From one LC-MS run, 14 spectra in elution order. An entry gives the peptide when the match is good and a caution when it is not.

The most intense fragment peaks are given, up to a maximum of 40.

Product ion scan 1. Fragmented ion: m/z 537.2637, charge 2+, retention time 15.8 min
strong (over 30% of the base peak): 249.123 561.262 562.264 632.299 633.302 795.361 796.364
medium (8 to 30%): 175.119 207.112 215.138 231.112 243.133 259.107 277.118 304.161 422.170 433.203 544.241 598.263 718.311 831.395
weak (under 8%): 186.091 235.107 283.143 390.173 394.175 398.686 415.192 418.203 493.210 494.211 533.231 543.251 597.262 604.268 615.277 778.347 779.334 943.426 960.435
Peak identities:
y1: 175.119
y2: 304.161
y3: 418.203
y4: 533.231
y5: 604.268
y6: 718.311
y7: 831.395
y8: 960.435
b2: 243.133
a2: 215.138
Ranking: {"IELNADNER": "99%"}
Precursor neutral mass: 1072.513 Da | Cleavage: one end was not made by the enzyme

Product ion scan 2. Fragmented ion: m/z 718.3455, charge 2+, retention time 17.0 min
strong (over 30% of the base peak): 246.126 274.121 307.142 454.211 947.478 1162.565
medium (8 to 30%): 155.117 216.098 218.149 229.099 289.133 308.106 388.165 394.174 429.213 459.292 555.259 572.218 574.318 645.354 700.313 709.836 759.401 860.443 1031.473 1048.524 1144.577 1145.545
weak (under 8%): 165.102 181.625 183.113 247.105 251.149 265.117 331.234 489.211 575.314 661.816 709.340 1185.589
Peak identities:
y2: 218.149
y3: 331.234
y5: 459.292
y6: 574.318
y7: 645.354
y8: 759.401
y9: 860.443
y10: 947.478
y11: 1048.524
y12: 1162.565
b2: 274.121
b3: 388.165
b4: 489.211
y12-NH3: 1145.545
a2: 246.126
parent-H2O++: 709.340
parent-NH3++: 709.836
NT internal: 216.098
Ranking: {"C[Carbamidomethyl]LNTSTNAN[Deamidated]GAIAK": "99%"}
Precursor neutral mass: 1434.676 Da

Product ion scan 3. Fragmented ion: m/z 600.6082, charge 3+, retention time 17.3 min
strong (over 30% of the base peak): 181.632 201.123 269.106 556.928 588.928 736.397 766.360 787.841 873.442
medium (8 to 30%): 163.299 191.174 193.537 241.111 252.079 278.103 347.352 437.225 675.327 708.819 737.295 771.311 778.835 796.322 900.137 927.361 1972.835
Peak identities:
y6: 736.397
y14++: 766.360
y15+++: 556.928
b2: 269.106
b9: 927.361
a2: 241.111
Ranking: {"MHGTGDDNVHFQNSLK": "60%"}
Precursor neutral mass: 1798.803 Da

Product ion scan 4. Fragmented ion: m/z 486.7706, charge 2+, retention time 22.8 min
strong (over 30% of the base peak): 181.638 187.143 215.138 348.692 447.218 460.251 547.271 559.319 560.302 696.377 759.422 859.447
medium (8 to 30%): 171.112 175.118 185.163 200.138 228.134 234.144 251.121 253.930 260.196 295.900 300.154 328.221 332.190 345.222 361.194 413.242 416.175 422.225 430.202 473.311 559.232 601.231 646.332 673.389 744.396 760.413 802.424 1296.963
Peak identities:
y3: 332.190
y4: 447.218
y5: 560.302
y6: 673.389
y7: 802.424
y8: 859.447
b2: 171.112
b3: 300.154
b4: 413.242
y2-H2O: 200.138
Ranking: {"LGELIN[Deamidated]NAK": "95%"}
Precursor neutral mass: 971.527 Da

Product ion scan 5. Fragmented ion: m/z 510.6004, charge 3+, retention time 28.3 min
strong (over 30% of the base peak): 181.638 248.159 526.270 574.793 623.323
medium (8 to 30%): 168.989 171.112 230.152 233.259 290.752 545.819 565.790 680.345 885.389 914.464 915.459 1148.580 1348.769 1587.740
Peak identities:
y2: 248.159
y8: 914.464
y9++: 526.270
y10: 1148.580
y10++: 574.793
y11++: 623.323
y12++: 680.345
b2: 171.112
y2-H2O: 230.152
y10-H2O++: 565.790
Ranking: {"GLNPPHGLDMHITK": "90%"}
Precursor neutral mass: 1528.779 Da | Cleavage: one end was not made by the enzyme

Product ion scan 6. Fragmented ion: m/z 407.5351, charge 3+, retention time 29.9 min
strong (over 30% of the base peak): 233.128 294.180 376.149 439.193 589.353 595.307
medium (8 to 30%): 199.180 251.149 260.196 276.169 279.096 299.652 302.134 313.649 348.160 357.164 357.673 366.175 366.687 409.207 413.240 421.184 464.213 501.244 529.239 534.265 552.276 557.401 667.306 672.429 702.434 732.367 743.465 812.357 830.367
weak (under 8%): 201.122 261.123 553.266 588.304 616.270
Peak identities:
y2: 294.180
y3: 409.207
y5: 595.307
y6: 732.367
y6++: 366.687
b2: 261.123
b3: 376.149
b5++: 313.649
b6++: 357.164
b8++: 464.213
y2-H2O: 276.169
y9-H2O++: 553.266
a2: 233.128
LH internal: 251.149
YD internal: 279.096
SVD internal: 302.134
DLH internal: 366.175
HSVD internal: 439.193
YDLH internal: 529.239
Ranking: {"PYDLHSVDFK": "99%"}
Precursor neutral mass: 1219.583 Da

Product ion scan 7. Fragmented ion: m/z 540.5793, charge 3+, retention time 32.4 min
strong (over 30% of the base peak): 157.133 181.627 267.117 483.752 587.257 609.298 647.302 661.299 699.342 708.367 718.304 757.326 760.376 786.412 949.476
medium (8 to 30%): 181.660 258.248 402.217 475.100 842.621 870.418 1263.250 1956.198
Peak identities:
y4++: 267.117
y6: 757.326
y7: 870.418
y10++: 587.257
y12++: 718.304
a2: 157.133
Ranking: {"ALDFTSDLSHDENR": "85%"}
Precursor neutral mass: 1618.716 Da | Cleavage: one end was not made by the enzyme

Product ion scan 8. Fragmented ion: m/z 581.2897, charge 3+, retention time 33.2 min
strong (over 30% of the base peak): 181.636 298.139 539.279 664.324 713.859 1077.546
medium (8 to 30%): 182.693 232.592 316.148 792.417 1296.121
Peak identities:
y7: 792.417
y10: 1077.546
y10++: 539.279
y12++: 664.324
y13++: 713.859
b3: 316.148
b3-H2O: 298.139
Ranking: {"DSIVSYN[Deamidated]GLSSSDIRK": "85%"}
Precursor neutral mass: 1740.847 Da

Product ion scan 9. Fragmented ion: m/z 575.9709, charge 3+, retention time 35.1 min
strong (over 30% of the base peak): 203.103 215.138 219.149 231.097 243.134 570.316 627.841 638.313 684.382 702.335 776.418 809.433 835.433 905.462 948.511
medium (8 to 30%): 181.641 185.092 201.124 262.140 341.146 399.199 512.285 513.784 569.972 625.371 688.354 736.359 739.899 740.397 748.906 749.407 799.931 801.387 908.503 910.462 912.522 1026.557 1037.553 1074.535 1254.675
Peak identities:
y2: 262.140
y3: 399.199
y4: 512.285
y5: 625.371
y7: 912.522
y8: 1026.557
y8++: 513.784
y10: 1254.675
y10++: 627.841
y11++: 684.382
y12++: 748.906
y12-H2O++: 739.899
y12-NH3++: 740.397
b4-H2O: 341.146
parent-H2O+++: 569.972
TE-CO internal: 203.103
EI-CO internal: 215.138
TE internal: 231.097
EI internal: 243.134
y12++ isotope: 749.407
Ranking: {"GATEIDLNTK[Carboxymethyl]LLHDK": "75%"}
Precursor neutral mass: 1724.891 Da

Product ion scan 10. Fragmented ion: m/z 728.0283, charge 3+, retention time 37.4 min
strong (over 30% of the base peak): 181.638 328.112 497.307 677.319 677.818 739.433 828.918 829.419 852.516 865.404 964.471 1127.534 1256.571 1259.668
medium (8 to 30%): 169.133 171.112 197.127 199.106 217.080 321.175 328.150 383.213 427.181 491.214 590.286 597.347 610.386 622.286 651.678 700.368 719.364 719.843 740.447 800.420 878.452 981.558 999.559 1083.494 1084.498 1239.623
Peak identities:
y5: 700.368
y8: 999.559
y10: 1259.668
y13++: 800.420
y14++: 828.918
y15++: 878.452
b3: 328.112
b4: 427.181
y8-H2O: 981.558
y14++ isotope: 829.419
Ranking: {"DDPVVGPDQPYSIVEK[Carbamidomethyl]NPR": "35%"}
Precursor neutral mass: 2181.063 Da

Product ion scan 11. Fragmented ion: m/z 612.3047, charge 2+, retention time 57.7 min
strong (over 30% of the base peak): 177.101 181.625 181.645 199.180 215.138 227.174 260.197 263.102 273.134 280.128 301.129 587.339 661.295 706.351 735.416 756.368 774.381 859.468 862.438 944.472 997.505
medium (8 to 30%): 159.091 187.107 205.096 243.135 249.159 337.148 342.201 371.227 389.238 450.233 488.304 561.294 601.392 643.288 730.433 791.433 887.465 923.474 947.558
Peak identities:
y2: 280.128
y3: 337.148
y4: 450.233
y8: 923.474
b2: 301.129
b5: 661.295
b6: 774.381
b7: 887.465
b8: 944.472
y2-NH3: 263.102
b5-H2O: 643.288
b6-H2O: 756.368
a2: 273.134
a7: 859.468
SILG internal: 371.227
imm. W: 159.091
Ranking: {"NWSK[Carboxymethyl]SILGFN": "70%"}
Precursor neutral mass: 1222.595 Da

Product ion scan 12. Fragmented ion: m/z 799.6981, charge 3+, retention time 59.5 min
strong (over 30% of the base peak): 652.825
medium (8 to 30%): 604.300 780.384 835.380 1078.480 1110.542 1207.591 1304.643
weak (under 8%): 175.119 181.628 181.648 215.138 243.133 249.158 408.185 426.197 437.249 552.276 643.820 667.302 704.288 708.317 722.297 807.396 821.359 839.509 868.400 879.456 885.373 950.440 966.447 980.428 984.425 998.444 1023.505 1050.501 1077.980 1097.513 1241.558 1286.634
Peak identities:
y1: 175.119
y5: 708.317
y7: 950.440
y8: 1078.480
y9: 1241.558
y13++: 885.373
y17++: 1077.980
b2: 243.133
a2: 215.138
Ranking: {"LETGNLEDHFYQLEMELC[Carbamidomethyl]R": "90%"}
Precursor neutral mass: 2396.072 Da | Cleavage: one end was not made by the enzyme

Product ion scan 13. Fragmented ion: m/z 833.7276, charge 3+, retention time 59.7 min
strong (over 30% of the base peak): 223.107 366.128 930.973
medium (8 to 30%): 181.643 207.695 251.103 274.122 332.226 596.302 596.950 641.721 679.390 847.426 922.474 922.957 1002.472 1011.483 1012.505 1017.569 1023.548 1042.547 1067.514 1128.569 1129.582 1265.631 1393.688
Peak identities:
y5: 679.390
y9: 1128.569
y10: 1265.631
y11: 1393.688
y16++: 930.973
y18++: 1067.514
b2: 251.103
b3: 366.128
y8-H2O: 1023.548
y16-NH3++: 922.474
y17-NH3++: 1002.472
a2: 223.107
LC[Carbamidomethyl] internal: 274.122
PAGELQ internal: 596.302
y9 isotope: 1129.582
Ranking: {"SYDLC[Carbamidomethyl]PAGELQHSQSFPFLFR": "90%"}
Precursor neutral mass: 2498.161 Da | Cleavage: one end was not made by the enzyme

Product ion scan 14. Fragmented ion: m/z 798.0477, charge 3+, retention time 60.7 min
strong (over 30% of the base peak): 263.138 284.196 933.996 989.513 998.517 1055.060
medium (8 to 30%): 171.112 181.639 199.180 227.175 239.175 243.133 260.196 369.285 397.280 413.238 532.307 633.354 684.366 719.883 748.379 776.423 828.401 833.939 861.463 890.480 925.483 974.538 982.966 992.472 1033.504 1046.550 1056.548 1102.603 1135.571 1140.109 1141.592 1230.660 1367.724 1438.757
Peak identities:
y2: 263.138
b8: 1033.504
b14++: 828.401
b17-H2O++: 982.966
Ranking: {"SWRDEFLVHANVNSPETFPF": "60%"}
Precursor neutral mass: 2391.121 Da

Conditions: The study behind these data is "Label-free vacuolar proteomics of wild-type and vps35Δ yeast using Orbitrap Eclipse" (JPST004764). In terms of species, the sample is from Saccharomyces cerevisiae. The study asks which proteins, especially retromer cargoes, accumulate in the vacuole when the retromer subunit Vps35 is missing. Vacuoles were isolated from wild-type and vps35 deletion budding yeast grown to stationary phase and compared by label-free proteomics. Sample details: strain: BY4741; material: isolated vacuoles; genotype: vps35 deletion; time: stationary phase. Enzyme used for proteolysis: trypsin. Peptides were fragmented with HCD and the spectra were recorded on Orbitrap Eclipse.